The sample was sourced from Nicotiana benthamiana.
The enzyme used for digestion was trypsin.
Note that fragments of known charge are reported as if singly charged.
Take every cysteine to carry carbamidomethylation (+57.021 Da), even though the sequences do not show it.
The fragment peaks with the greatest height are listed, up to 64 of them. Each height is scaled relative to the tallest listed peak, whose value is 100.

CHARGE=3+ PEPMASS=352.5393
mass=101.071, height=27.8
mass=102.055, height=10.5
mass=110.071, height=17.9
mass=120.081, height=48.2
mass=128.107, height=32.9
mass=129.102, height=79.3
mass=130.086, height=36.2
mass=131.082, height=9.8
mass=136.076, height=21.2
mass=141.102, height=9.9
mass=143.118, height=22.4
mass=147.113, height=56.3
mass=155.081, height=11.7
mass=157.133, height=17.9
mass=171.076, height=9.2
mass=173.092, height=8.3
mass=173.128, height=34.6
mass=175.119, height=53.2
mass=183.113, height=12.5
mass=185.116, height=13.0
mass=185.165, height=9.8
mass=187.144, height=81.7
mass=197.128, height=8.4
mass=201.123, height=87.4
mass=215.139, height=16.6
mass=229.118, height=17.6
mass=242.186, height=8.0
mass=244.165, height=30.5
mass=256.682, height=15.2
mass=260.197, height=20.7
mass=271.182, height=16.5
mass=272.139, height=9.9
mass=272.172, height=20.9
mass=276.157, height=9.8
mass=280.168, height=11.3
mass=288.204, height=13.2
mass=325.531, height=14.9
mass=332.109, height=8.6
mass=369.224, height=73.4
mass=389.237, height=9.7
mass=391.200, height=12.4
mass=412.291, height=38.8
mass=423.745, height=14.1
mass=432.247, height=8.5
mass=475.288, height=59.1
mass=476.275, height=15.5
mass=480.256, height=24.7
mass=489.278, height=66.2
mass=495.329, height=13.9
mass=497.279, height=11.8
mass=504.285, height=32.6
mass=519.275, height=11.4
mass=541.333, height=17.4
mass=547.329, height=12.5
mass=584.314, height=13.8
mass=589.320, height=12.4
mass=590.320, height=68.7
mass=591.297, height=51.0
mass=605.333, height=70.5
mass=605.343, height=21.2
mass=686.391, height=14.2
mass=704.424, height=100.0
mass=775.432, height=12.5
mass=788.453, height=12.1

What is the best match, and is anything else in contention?
KLVAM(+15.99)QPPR (confidence 99%)

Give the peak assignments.
369.224: y3 | 175.119: y1 | 412.291: b4 | 101.071: imm. Q | 480.256: y4-NH3 | 272.172: y2 | 495.329: b5-CH4SO | 185.116: y3^2+ | 497.279: y4 | 280.168: b5^2+ | 432.247: b8-H2O^2+ | 242.186: b2

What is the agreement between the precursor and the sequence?
Calculated m/z 352.5392 implies an error of +0.3 ppm.

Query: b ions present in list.
b2, b4 and b5.

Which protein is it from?
THO complex subunit 7A-like (LOC104240946, A0A1U7XPZ3, Nicotiana sylvestris), residues 149 to 157; it is shared, with other genes numbering 2.